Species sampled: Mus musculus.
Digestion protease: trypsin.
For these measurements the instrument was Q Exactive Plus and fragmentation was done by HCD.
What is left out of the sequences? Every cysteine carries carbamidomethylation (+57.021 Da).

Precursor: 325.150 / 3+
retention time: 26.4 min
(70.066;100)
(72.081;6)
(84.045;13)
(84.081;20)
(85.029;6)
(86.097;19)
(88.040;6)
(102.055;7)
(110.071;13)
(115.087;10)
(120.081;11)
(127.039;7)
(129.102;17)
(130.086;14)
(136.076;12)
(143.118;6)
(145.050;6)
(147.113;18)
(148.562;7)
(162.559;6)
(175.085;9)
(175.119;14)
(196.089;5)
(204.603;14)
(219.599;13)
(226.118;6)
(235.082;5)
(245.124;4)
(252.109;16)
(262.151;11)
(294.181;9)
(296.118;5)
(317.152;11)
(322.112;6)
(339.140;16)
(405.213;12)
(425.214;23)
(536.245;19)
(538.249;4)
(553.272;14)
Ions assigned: 147.11 y1+ +K, 294.18 y2+ +F, 538.25 y4+ +DE, 252.11 b2+ +NH, 339.14 b3+ +S, 129.10 y1-H2O+, 130.09 y1-NH3+, 405.21 y3-H2O+, 235.08 b2-NH3+, 322.11 b3-NH3+, 70.07 immonium P, 84.05 immonium E-H2O, 84.08 immonium K-NH3, 88.04 immonium D, 102.06 immonium E, 110.07 immonium H, 120.08 immonium F
Candidate: NHSPDEFK (0.99)
Chemical formula: C42H60N12O15
Calculated monoisotopic mass: 972.4301 Da
Matched intensity: 55%
Backbone bonds with an ion: 5 of 7
Organism: Mus musculus
Order taken from the database: N1-H2, D5-E6